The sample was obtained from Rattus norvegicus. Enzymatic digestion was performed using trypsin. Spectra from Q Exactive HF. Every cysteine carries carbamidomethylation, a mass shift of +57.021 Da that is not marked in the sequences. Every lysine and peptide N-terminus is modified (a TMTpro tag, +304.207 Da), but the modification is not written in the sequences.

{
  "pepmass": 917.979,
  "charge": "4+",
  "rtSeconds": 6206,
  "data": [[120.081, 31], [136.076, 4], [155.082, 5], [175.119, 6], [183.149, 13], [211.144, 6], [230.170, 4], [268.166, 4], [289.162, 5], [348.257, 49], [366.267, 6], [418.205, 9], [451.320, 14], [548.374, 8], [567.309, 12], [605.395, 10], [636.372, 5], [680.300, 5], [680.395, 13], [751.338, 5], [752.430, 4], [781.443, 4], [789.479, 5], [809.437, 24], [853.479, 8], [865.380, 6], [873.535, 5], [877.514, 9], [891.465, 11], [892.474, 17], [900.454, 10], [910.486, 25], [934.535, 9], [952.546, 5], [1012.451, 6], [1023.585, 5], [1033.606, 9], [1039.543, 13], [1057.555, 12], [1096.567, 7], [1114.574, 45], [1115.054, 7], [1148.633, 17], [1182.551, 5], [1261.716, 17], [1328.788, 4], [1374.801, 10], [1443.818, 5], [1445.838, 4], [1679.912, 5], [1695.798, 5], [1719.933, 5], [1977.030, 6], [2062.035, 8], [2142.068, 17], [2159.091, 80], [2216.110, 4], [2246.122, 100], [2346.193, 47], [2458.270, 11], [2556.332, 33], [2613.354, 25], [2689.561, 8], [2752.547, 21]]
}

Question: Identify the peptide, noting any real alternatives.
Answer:
#1 FDLETFGPLVSPPIRPSLSEGLFNAFDENR (confidence 0.99)

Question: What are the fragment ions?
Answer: 2246.122 y20, 2159.091 y19, 1114.574 b7, 120.081 Imm-F, 910.486 b5, 809.437 b4, 2142.068 y19-NH3, 892.474 b5-H2O, 680.395 b3, 183.149 int. PL-CO, 1039.543 b6-H2O, 1057.555 b6, 567.309 b2, 2458.270 y22, 418.205 y3, 2062.035 y18, 1096.567 b7-H2O, 1115.054 y20-NH3++, 211.144 int. PL, 865.380 y7, 1012.451 y8, 175.119 y1, 1182.551 y10, 680.300 y5, 1695.798 y15, 751.338 y6, 155.082 int. GP, 289.162 y2, 781.443 a4, 268.166 int. GPL